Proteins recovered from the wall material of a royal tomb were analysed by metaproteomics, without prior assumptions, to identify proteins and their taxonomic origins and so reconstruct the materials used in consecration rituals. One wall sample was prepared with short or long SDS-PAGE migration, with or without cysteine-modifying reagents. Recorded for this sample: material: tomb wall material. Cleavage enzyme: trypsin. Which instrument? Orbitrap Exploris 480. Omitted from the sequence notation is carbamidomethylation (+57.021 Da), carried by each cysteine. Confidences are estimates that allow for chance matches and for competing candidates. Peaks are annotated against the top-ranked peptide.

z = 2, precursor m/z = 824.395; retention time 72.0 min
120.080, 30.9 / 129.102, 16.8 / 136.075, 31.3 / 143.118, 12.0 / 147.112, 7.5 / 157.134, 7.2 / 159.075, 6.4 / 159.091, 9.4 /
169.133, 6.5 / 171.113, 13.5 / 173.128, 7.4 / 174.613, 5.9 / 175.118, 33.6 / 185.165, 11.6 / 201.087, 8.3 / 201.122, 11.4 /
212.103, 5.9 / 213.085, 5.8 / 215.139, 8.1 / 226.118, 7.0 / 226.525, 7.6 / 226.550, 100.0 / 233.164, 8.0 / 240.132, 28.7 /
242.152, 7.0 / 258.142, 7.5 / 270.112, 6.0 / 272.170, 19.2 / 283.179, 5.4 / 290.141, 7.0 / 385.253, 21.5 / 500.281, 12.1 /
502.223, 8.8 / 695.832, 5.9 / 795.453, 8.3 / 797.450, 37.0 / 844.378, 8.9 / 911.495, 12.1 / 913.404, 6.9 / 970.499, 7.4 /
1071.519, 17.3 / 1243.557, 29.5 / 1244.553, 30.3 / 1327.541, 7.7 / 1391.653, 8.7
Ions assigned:
m/z 175.118: y1 +R
m/z 272.170: y2 +P
m/z 385.253: y3 +I
m/z 500.281: y4 +D
m/z 797.450: y7 +PTV
m/z 911.495: y8 +N
m/z 1071.519: y9 +C
m/z 1243.557: y11 +GD
m/z 695.832: y12++ +F
m/z 258.142: b3 +GSL
m/z 240.132: b3-H2O
m/z 120.080: F immonium
m/z 1244.553: y11 iso1
Peptide: GSLFGDCNPTVDIPR [confident, 99%]
Intensity explained: 43%
Cleavages seen: 9 of 14
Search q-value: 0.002
Neutral mass: 1646.775 Da
Order not fixed by the main ion series: G1-L3, G5-D6, P9-V11